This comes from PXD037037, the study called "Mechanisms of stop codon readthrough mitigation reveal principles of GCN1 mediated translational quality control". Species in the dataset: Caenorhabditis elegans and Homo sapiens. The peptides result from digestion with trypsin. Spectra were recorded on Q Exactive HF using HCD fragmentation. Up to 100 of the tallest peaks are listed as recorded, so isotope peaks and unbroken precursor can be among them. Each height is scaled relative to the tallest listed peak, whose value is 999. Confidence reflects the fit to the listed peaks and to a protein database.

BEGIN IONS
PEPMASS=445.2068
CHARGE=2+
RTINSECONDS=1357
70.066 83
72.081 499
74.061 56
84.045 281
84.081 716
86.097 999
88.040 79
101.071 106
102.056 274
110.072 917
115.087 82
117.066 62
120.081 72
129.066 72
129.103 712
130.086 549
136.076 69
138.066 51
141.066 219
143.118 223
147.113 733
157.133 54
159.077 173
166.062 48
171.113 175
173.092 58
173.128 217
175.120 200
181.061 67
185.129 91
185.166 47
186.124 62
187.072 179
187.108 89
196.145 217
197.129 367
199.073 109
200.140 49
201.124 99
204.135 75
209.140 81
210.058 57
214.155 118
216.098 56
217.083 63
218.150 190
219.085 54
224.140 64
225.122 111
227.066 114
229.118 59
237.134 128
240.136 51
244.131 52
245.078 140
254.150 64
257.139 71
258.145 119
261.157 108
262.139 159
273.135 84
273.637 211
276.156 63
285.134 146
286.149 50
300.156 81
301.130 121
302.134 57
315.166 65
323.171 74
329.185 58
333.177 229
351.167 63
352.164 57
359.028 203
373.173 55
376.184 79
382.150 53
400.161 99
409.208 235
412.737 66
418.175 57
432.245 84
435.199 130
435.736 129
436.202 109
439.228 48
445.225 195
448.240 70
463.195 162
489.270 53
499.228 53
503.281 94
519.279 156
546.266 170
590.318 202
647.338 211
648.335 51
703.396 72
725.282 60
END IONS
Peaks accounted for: [(147.113, "y1"), (262.139, "y2"), (409.208, "y3"), (546.266, "y4"), (273.637, "y4++"), (323.171, "y5++"), (245.078, "b2"), (129.103, "y1-H2O"), (130.086, "y1-NH3"), (244.131, "y2-H2O"), (227.066, "b2-H2O"), (463.195, "b4-H2O"), (725.282, "b6-H2O"), (102.056, "a1"), (217.083, "a2"), (352.164, "internal-DVH"), (400.161, "internal-HFD"), (499.228, "internal-DVHF"), (72.081, "Imm-V"), (84.045, "Imm-E-H2O"), (84.081, "Imm-K-NH3"), (88.040, "Imm-D"), (110.072, "Imm-H"), (120.081, "Imm-F")]
Rank 1: EDVHFDK (confidence 0.98)
Explained intensity: 42%; Cleavages seen: 5 of 6; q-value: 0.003; Protein match: Ribonucleoside-diphosphate reductase large subunit (rnr-1, Q03604); Taxon: Caenorhabditis elegans; Neutral mass: 888.399 Da; Stretches of unproven order: E1-D2